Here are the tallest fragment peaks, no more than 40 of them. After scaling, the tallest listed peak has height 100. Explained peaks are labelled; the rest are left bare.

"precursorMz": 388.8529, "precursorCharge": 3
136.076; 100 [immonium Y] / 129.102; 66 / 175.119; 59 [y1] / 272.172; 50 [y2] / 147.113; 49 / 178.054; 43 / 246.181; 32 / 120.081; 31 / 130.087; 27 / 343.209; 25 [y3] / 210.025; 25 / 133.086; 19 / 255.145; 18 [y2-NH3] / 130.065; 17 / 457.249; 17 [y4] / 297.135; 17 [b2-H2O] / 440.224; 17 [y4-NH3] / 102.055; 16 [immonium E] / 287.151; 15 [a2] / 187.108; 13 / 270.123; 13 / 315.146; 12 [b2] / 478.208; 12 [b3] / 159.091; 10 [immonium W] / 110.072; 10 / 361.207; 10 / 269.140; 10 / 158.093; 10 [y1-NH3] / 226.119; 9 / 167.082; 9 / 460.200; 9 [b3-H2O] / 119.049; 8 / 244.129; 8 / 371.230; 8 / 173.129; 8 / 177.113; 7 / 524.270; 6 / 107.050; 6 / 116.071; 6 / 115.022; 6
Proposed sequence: QWYETNAPR, probability 99%
Monoisotopic mass: 1163.5360 Da
Precursor mass error: +0.8 ppm
Cleavages seen: 6 of 8
Protein match: Keratin, type I cytoskeletal 20 (KRT20, P35900)
Location: 104-112
Species: Homo sapiens

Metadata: The specimen is from Homo sapiens. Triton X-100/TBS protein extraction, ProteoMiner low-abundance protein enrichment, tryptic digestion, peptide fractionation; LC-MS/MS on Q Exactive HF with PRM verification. Proteins were cut into peptides with trypsin. MS/MS fragmentation: HCD.